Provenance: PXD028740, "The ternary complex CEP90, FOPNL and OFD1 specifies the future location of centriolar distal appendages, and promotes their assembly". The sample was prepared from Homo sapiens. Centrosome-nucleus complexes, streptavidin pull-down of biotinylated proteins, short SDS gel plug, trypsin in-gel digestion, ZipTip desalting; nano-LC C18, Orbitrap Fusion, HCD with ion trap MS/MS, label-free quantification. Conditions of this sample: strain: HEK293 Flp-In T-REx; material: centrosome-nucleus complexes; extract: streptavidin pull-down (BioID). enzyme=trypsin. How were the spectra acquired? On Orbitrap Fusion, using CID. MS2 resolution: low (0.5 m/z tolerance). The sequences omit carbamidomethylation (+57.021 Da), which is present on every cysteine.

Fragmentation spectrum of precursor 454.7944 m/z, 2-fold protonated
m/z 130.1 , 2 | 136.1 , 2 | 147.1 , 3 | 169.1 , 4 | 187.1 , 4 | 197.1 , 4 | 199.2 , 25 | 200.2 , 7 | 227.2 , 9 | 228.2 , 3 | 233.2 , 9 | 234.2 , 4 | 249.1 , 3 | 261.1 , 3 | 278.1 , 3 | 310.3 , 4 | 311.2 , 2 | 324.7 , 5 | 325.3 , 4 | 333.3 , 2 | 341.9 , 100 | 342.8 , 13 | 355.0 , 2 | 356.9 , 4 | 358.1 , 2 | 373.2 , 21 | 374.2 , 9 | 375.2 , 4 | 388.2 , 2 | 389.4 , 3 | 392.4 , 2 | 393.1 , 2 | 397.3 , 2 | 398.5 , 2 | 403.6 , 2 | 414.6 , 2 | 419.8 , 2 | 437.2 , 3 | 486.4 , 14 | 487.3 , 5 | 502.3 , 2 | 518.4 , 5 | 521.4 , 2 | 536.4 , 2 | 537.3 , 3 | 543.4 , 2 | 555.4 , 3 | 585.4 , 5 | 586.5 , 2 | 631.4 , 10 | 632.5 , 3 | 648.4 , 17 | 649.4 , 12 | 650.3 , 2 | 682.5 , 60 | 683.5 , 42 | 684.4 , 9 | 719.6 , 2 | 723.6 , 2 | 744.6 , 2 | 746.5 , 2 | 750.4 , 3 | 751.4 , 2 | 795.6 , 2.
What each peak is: 147.1 y1 | 373.2 y3 | 486.4 y4 | 585.4 y5 | 682.5 y6 | 341.9 y6++ | 795.6 y7 | 227.2 b2 | 536.4 b5 | 518.4 b5-H2O | 199.2 a2 | 487.3 y4 iso1 | 586.5 y5 iso1
Leading candidate: LLPVLPEK
Confidence: 0.99
Calculated monoisotopic mass: 907.5743 Da
Precursor mass error: -0.0 ppm
Matched intensity: 51%
Bond coverage: 6 of 7
Source protein: Transcription initiation factor TFIID subunit 3 (TAF3, Q5VWG9)
Residues: 681-688
Observed mass: 907.574 Da
Cleavage: one end was not made by the enzyme
Order taken from the database: P6-E7